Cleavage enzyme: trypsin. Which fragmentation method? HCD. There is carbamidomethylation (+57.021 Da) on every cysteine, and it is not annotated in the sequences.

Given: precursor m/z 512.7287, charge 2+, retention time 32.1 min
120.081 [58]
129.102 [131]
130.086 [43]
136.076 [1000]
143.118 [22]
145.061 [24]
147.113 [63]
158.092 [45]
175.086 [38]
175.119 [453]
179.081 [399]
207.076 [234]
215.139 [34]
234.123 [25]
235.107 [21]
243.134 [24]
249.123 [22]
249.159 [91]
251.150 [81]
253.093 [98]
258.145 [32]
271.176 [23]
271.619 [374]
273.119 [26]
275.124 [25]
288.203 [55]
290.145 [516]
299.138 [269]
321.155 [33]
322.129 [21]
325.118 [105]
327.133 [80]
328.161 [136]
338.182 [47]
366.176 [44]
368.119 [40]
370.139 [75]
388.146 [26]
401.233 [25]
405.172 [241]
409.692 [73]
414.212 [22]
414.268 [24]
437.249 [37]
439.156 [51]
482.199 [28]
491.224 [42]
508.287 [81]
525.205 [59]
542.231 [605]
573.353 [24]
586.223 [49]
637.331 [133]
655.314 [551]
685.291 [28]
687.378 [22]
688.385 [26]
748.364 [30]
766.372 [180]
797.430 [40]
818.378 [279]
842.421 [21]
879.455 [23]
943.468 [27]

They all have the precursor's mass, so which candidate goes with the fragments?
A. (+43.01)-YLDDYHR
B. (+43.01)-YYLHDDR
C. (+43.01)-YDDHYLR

B; (+43.01)-YYLHDDR.

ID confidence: near certain, 99%
Assignments: 136.076 is imm. Y | 158.092 is y1-NH3 | 175.119 is y1 | 179.081 is a1 | 207.076 is b1 | 251.150 is int(LH) | 253.093 is int(HD) | 271.619 is y4²⁺ | 273.119 is y2-NH3 | 290.145 is y2 | 328.161 is y5²⁺ | 366.176 is int(LHD) | 368.119 is int(HDD) | 370.139 is b2 | 388.146 is y3-NH3 | 405.172 is y3 | 409.692 is y6²⁺ | 414.212 is int(YLH) | 525.205 is y4-NH3 | 542.231 is y4 | 655.314 is y5 | 818.378 is y6